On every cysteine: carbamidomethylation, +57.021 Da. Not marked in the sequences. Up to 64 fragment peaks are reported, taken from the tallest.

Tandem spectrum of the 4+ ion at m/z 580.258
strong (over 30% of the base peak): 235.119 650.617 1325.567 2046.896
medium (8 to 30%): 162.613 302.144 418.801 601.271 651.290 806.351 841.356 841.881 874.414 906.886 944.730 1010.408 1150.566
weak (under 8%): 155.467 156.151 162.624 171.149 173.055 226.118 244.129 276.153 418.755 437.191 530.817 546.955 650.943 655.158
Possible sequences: {"DGVPHMADGLCQYAHQYNNK": 0.90}
Theoretical neutral mass: 2317.0004 Da; Bond coverage: 6 of 19; Protein match: Zinc finger FYVE domain-containing protein 1-like (LOC113058300, A0A6P6LBC8); Protein positions: 328-347; Measured neutral mass: 2317.003 Da; Residues whose order the peaks leave open: D1-G2, M6-L10, C11-Y13, A14-K20
Assignments: 173.055 [b2+], 235.119 [int PH], 244.129 [a3+], 650.617 [y16+++], 874.414 [y7+], 906.886 [y15++], 1325.567 [y10+], 2046.896 [y17+]

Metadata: Organism of origin: Carassius carassius. Conditions of this sample: material: brain; extract: phosphopeptides (TiO2 enrichment). The enzyme used for digestion was trypsin. Data acquired on Q Exactive.